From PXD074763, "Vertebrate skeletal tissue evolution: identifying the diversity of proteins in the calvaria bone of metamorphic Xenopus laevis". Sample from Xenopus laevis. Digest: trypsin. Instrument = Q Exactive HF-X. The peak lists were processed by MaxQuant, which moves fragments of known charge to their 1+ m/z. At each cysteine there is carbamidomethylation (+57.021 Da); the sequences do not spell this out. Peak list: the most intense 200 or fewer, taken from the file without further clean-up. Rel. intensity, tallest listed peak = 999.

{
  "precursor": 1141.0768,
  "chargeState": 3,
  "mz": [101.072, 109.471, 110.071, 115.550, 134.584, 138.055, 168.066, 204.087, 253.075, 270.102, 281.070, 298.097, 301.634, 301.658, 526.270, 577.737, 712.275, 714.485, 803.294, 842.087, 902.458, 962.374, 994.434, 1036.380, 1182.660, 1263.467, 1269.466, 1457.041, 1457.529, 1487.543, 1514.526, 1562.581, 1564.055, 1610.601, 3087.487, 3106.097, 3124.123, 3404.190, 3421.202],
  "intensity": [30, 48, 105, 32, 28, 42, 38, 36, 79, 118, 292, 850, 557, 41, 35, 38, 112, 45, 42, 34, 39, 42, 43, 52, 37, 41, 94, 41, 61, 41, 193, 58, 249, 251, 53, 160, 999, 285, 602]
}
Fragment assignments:
712.275,y6
962.374,y8
1263.467,y11
1610.601,y14
3124.123,y26
1562.581,y26++
298.097,b2
1514.526,b12
3106.097,y26-H2O
270.102,a2
3421.202,parent
101.072,immonium Q
110.071,immonium H
Sequence: CHPDMEDGCQHFCHPSYGEDSYSCSCAK
Est. probability: 0.60
Lower-ranked matches: other (0.40)